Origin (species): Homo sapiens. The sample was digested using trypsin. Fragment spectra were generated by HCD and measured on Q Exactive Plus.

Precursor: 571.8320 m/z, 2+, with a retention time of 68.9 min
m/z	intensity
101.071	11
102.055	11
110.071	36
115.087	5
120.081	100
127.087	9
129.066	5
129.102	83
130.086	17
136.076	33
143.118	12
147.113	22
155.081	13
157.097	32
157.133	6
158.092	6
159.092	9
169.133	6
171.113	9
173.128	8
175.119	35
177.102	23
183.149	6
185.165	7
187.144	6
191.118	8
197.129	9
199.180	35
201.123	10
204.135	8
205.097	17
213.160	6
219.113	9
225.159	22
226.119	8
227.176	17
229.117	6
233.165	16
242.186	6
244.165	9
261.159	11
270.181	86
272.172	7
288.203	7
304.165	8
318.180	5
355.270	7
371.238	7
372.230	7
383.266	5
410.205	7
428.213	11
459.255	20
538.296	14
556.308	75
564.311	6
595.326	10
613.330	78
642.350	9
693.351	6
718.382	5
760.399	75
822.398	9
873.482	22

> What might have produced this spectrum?
1. GVLLFGPPGTGK (0.99)

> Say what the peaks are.
ion	m/z
imm F	120.08
b3	270.18
a2	129.10
y7	613.33
y6	556.31
y8	760.40
int LL-CO	199.18
b2	157.10
int FG-CO	177.10
y9	873.48
y1	147.11
y5	459.26
int LL	227.18
y1-NH3	130.09
int FG	205.10
int LF-CO	233.17
y6-H2O	538.30
int GP	155.08
int LF	261.16
int GP-CO	127.09
y2	204.14
int VL-CO	185.17
int PPGTG	410.21
a4	355.27
a3	242.19
int VL	213.16
int LFG	318.18
b4	383.27